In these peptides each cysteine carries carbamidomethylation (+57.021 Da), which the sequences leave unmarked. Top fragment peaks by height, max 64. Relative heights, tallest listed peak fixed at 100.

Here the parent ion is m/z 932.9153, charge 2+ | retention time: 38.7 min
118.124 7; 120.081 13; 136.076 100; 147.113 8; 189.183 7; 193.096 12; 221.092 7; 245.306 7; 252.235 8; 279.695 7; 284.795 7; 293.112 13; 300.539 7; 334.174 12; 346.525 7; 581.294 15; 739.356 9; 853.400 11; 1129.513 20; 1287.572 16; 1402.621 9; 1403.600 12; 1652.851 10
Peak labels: {"y1 +K": 147.113, "y5": 581.294, "y7 +GT": 739.356, "y8 +N": 853.400, "y10 +FE": 1129.513, "y12 +GT": 1287.572, "y13 +D": 1402.621, "b3 +LGY": 334.174, "int(GY-CO)": 193.096, "int(GY)": 221.092, "int(YE)": 293.112, "immonium F": 120.081, "immonium Y": 136.076}
Proposed peptides:
  LGYEDGTFENGTSAFEK - 0.99
Modified residues: none; Molecular formula: C82H117N19O31; Error: -0.1 ppm; Intensity explained: 76%; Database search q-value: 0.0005; Observed mass: 1863.816 Da; Specificity: one end was not made by the enzyme

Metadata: enzyme=trypsin. Setup: Q Exactive HF, HCD.